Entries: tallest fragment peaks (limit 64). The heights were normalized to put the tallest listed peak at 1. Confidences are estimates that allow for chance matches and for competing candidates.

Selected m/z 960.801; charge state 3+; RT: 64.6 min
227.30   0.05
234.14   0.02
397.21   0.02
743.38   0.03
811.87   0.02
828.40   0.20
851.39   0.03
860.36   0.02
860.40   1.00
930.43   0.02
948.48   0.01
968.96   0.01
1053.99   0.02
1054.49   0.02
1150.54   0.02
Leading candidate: GFTGLQGLP(ox)GP(ox)P(ox)GPNGEQGSAGIP(ox)GPFGPR
Est. probability: 0.15
Alternatives: GFTGLQGLP(ox)GPP(ox)GP(ox)NGEQGSAGIP(ox)GPFGPR - 0.15; other - 0.70
The doubt is over which residue is modified.
Precursor neutral mass: 2879.381 Da
Fragment ions, taking the likeliest candidate: 743.38 y7+, 968.96 y20++, 1053.99 y22++, 1054.49 y22++ isotope

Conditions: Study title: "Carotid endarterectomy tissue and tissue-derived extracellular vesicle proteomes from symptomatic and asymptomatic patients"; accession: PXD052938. This sample is of Homo sapiens origin. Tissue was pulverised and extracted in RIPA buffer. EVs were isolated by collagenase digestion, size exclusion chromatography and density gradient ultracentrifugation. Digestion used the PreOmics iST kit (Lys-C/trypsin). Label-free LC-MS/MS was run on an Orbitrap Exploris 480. Digestion was done with trypsin. The instrument in this experiment was Orbitrap Exploris 480; ions were fragmented by HCD.